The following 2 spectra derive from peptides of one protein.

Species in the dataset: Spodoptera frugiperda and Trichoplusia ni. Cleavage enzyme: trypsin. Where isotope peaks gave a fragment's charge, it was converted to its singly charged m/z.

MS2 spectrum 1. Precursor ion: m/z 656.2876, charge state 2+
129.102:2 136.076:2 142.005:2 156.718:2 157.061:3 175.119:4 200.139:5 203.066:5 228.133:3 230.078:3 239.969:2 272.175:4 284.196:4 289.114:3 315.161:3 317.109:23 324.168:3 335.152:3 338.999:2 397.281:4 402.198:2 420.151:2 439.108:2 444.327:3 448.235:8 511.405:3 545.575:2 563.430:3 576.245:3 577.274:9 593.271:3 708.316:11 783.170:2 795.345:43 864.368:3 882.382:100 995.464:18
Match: SDNLSSMEIC(cam)R - almost certain
Annotated peaks: {"882.382": "y7", "795.345": "y6", "317.109": "b3", "995.464": "y8", "708.316": "y5", "577.274": "y4", "448.235": "y3", "203.066": "b2", "200.139": "NL-CO internal", "175.119": "y1", "289.114": "a3", "335.152": "y2", "864.368": "y7-H2O", "230.078": "DN internal", "228.133": "NL internal", "402.198": "NLSS internal"}

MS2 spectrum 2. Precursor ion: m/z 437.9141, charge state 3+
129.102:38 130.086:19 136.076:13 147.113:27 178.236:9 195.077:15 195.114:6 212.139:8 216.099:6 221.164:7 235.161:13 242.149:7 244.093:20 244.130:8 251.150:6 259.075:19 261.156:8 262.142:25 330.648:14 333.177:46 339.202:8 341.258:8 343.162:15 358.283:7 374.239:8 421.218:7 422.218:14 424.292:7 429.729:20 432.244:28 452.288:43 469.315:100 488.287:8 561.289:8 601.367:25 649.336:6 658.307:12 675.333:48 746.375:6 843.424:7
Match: KVIQPANEVADK - almost certain
Annotated peaks: {"469.315": "b4", "675.333": "y6", "333.177": "y3", "452.288": "b4-NH3", "129.102": "y1-H2O", "432.244": "y4", "147.113": "y1", "262.142": "y2", "244.093": "NE internal", "130.086": "y1-NH3", "343.162": "NEV internal", "422.218": "y8++", "235.161": "b4++", "658.307": "y6-NH3", "339.202": "IQP internal", "561.289": "y5", "341.258": "b3", "244.130": "y2-H2O", "843.424": "y8", "242.149": "IQ internal", "746.375": "y7", "216.099": "NE-CO internal"}

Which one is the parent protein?
RE1-silencing transcription factor-like isoform X4 (LOC113493546, A0A7E5VGK3, Trichoplusia ni).

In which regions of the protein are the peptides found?
SDNLSSMEICR (5-15), KVIQPANEVADK (614-625).

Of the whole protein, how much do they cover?
Coverage by residue: 23 of 1033 (2%).